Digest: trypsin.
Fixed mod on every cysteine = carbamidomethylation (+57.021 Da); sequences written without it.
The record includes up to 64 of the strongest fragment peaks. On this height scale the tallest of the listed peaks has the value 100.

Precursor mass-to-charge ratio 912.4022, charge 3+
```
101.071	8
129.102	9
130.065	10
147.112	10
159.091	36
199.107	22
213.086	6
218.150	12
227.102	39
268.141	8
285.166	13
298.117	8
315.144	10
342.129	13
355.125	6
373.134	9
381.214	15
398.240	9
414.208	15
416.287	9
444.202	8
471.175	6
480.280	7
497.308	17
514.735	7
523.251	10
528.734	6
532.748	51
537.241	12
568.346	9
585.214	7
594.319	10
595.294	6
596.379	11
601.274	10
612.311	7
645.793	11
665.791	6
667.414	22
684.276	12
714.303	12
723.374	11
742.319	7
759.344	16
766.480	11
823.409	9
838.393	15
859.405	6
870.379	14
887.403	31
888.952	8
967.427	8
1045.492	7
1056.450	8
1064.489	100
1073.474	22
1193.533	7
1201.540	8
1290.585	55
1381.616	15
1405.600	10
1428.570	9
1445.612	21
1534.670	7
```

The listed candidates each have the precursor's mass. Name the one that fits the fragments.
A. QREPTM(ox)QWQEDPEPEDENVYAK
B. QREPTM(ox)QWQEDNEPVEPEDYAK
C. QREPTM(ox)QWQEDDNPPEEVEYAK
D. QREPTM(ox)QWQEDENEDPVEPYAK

It is A, QREPTM(ox)QWQEDPEPEDENVYAK. The b and y ion matches total 27 for A, 19 for B, 19 for C and 19 for D.

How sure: 99%
Matched peaks: 147.112 is y1 +K, 218.150 is y2 +A, 381.214 is y3 +Y, 480.280 is y4 +V, 594.319 is y5 +N, 723.374 is y6 +E, 838.393 is y7 +D, 967.427 is y8 +E, 1064.489 is y9 +P, 532.748 is y9²⁺, 1193.533 is y10 +E, 1290.585 is y11 +P, 645.793 is y11²⁺, 1405.600 is y12 +D, 1534.670 is y13 +E, 285.166 is b2 +QR, 414.208 is b3 +E, 612.311 is b5 +PT, 759.344 is b6 +M(ox), 887.403 is b7 +Q, 444.202 is b7²⁺, 1073.474 is b8 +W, 537.241 is b8²⁺, 1201.540 is b9 +Q, 601.274 is b9²⁺, 665.791 is b10²⁺ +E, 1445.612 is b11 +D, 129.102 is y1-H2O, 268.141 is b2-NH3, 742.319 is b6-NH3, 823.409 is b7-CH4SO, 870.379 is b7-NH3, 1056.450 is b8-NH3, 528.734 is b8-NH3²⁺, 1381.616 is b11-CH4SO, 1428.570 is b11-NH3, 714.303 is b11-H2O²⁺, 101.071 is a1, 859.405 is a7, 1045.492 is a8, 199.107 is internal PT, 213.086 is internal DP, 227.102 is internal EP, 315.144 is internal QW, 342.129 is internal EDP, 355.125 is internal QED-H2O, 373.134 is internal QED, 471.175 is internal EDPE, 585.214 is internal PEDEN, 159.091 is immonium W